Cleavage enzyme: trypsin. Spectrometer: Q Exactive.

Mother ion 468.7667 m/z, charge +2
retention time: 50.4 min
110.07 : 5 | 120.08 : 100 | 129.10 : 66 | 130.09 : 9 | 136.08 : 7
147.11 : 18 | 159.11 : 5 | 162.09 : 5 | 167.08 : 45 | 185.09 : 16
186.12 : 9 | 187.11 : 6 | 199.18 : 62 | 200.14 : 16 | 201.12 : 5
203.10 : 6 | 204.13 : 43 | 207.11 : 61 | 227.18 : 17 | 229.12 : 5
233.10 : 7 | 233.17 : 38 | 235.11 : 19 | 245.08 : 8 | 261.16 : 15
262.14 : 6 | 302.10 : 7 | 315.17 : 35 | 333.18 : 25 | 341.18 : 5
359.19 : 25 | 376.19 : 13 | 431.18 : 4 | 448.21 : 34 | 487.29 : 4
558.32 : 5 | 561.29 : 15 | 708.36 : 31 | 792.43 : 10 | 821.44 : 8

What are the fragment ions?
120.08 imm(F), 129.10 y1-H2O, 130.09 y1-NH3, 147.11 y1, 186.12 y2-H2O, 187.11 y2-NH3, 199.18 a2, 204.13 y2, 227.18 b2, 315.17 y3-H2O, 333.18 y3

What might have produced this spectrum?
1) ILVMFEGK: 99%
Likely interfering peptide: EMSFISFAKPDK (3+), giving 262.14 y2, 359.19 y3, 487.29 y4, 558.32 y5, 792.43 y7